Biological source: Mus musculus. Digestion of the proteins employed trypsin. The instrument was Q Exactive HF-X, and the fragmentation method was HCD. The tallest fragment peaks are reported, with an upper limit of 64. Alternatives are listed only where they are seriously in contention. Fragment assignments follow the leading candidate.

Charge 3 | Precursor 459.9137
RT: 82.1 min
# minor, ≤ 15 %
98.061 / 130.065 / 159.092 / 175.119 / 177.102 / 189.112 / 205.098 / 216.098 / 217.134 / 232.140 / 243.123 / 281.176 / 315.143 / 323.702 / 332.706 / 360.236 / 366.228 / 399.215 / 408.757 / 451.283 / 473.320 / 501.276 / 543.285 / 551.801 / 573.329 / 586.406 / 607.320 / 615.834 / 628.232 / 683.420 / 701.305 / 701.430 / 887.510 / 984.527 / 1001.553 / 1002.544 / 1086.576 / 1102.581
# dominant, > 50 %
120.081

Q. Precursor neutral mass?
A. That works out to 1376.719 Da: (m/z − 1.00728) × 3.

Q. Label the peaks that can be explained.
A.
120.08,immonium F
159.09,immonium W
177.10,a2
205.10,b2
216.10,internal-TN
360.24,y3
473.32,y4
501.28,y8(2+)
543.29,y9-NH3(2+)
551.80,y9(2+)
586.41,y5
615.83,y11(2+)
683.42,y6-H2O
701.43,y6
887.51,y7
984.53,y8-NH3
1001.55,y8

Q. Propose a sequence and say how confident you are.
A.
  FGATNWDLIGRK | very strong, 99%

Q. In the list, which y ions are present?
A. y3, y4, y5, y6, y7, y8, y9 and y11.

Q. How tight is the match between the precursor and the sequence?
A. The calculated value is m/z 459.9140, and the resulting error is -0.6 ppm.